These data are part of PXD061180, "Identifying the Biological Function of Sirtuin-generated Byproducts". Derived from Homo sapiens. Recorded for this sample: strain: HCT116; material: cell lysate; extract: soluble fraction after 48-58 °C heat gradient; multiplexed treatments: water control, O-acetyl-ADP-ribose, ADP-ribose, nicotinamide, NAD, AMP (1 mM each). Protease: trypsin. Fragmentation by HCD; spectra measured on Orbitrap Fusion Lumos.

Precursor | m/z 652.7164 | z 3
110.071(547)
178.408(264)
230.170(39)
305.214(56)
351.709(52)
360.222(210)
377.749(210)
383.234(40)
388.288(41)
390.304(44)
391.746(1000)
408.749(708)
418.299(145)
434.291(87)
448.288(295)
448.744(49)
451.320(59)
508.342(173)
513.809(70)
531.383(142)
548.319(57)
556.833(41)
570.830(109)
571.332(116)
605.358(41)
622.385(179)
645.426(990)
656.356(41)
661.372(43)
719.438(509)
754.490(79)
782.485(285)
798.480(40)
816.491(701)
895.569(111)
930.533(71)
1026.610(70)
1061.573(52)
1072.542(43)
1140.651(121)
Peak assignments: 110.071 = imm(H) | 305.214 = whole tag | 351.709 = y4-NH3^2 | 360.222 = y4^2 | 383.234 = b4-NH3^2 | 390.304 = a1 | 391.746 = b4^2 | 408.749 = y5^2 | 418.299 = b1 | 434.291 = y1-NH3 | 448.288 = b5^2 | 451.320 = y1 | 508.342 = y2 | 513.809 = b6^2 | 531.383 = b2 | 570.830 = b7^2 | 571.332 = b7^2 iso1 | 605.358 = y3-NH3 | 622.385 = y3 | 645.426 = b3 | 656.356 = y9^2 | 719.438 = y4 | 754.490 = a4 | 782.485 = b4 | 816.491 = y5 | 895.569 = b5 | 930.533 = y6 | 1026.610 = b6 | 1061.573 = y7 | 1140.651 = b7
Candidate peptides:
1. [TMTpro]-ILNHLMNPPNGK[TMTpro] | 0.99
Calculated mass: 1955.1272 Da; Error: +0.1 ppm; Matched intensity: 90%; Bond coverage: 11 of 11; Protein: UTP--glucose-1-phosphate uridylyltransferase (UGP2, Q16851); Taxon: Homo sapiens; Neutral mass: 1955.127 Da; Peptide ends: one end was not made by the enzyme; Residues the ladder does not order: none